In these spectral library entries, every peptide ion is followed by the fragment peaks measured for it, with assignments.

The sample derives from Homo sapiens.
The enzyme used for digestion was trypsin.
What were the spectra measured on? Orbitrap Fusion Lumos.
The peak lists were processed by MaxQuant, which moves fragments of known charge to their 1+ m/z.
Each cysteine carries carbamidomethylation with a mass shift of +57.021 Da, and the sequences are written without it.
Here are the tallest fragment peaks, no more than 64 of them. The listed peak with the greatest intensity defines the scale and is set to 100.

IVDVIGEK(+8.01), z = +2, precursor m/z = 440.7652
(110.071,4)
(120.081,7)
(129.102,6)
(130.086,2)
(136.076,4)
(137.104,2)
(137.117,7) [y1-H2O]
(143.118,3)
(147.113,4)
(155.127,7) [y1]
(173.128,3)
(175.119,4)
(178.253,2)
(185.128,3)
(185.165,46) [a2]
(187.108,2) [internal VD-CO]
(187.144,2)
(197.129,7)
(213.160,10) [b2]
(215.103,4) [internal VD]
(215.139,3)
(221.129,6)
(225.111,2)
(225.123,2)
(228.135,6)
(239.161,2)
(284.169,3) [y2]
(314.172,2) [internal VDV]
(327.198,2)
(328.187,6) [b3]
(341.191,16) [y3]
(341.218,5)
(345.225,2)
(374.241,3)
(385.208,3) [internal DVIG]
(388.703,8)
(400.163,4)
(403.714,2)
(448.277,2)
(454.276,13) [y4]
(486.257,2)
(490.298,2)
(499.231,2)
(504.278,2)
(541.335,2)
(553.344,12) [y5]
(614.255,3)
(633.320,10)
(667.366,3)
(668.371,100) [y6]
(711.357,2)
(724.354,2)
(767.439,44) [y7]
(802.414,5)
(818.419,7)
(820.422,29)
(836.431,24)
(843.509,2)
(850.448,7)
(862.445,26)
(880.458,66)
(963.550,9)
(1060.563,3)
(1078.577,19)
ID confidence: almost certain, 99%

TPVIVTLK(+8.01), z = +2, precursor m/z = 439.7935
(110.071,19)
(120.081,42)
(129.102,16)
(130.086,8)
(132.081,14)
(136.076,23)
(137.116,34) [y1-H2O]
(143.118,9)
(147.113,7)
(149.023,7)
(155.127,12) [y1]
(169.134,12)
(171.113,17) [a2]
(173.128,7)
(175.119,11)
(177.102,74)
(185.128,11)
(186.087,13)
(187.108,32)
(197.128,8)
(201.124,9)
(223.094,14)
(223.188,9)
(237.134,10)
(251.122,11)
(255.090,8)
(273.099,12)
(283.141,19)
(291.111,11)
(299.139,23)
(367.663,8)
(371.211,7)
(375.660,19)
(385.256,12)
(389.658,29)
(390.249,10)
(413.225,13)
(416.298,15)
(421.154,43)
(425.176,12)
(431.177,16)
(468.326,11) [y4]
(487.230,9)
(506.942,10)
(507.789,14)
(529.346,7)
(531.327,9)
(581.411,27) [y5]
(601.331,24)
(602.363,18)
(642.432,17)
(666.328,17)
(680.481,45) [y6]
(714.356,7)
(716.406,19)
(734.473,17)
(738.315,22)
(777.534,100) [y7]
(829.493,8)
(847.560,7)
(877.303,63)
(1074.566,9)
(1111.623,77)
(1187.654,8)
ID confidence: almost certain, 99%